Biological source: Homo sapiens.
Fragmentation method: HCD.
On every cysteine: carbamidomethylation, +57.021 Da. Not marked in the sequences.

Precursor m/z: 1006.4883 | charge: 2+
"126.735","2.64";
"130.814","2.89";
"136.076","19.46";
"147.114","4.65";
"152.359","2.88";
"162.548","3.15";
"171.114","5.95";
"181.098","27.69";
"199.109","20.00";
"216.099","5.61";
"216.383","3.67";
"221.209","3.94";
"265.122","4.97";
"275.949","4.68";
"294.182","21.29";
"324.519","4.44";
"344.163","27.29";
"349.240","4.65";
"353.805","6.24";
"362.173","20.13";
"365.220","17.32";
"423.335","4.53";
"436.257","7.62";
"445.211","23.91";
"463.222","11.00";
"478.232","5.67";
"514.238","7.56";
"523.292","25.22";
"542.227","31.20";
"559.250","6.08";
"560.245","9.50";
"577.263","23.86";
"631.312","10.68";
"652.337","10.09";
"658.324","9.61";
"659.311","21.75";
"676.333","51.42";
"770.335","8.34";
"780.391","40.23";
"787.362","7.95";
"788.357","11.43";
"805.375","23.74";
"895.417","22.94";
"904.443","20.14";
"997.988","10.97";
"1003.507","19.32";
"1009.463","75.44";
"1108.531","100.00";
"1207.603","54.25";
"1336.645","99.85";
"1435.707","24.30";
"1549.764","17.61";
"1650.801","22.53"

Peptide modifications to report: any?
Modifications to report: none.

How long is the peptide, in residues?
19 residues long.

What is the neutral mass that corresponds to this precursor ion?
(m/z − 1.00728) × 2 = 2010.962 Da.

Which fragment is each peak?
1108.531 y11, 1336.645 y13, 1009.463 y10, 1207.603 y12, 676.333 b6, 780.391 y8, 181.098 b2-H2O, 344.163 b3-H2O, 523.292 y5, 1435.707 y14, 445.211 b4-H2O, 577.263 b5, 805.375 b7, 895.417 y9, 1650.801 y16, 659.311 b6-NH3, 294.182 y2, 904.443 b8, 362.173 b3, 199.109 b2, 136.076 Imm-Y, 1003.507 b9, 1549.764 y15, 365.220 y3, 788.357 b7-NH3, 463.222 b4, 652.337 y6, 658.324 b6-H2O, 787.362 b7-H2O, 436.257 y4, 559.250 b5-H2O, 171.114 a2, 478.232 internal YTNV, 216.099 internal TN, 265.122 internal TY, 147.114 y1

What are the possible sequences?
PTYTNVEVVNDGAESAAFK - 0.99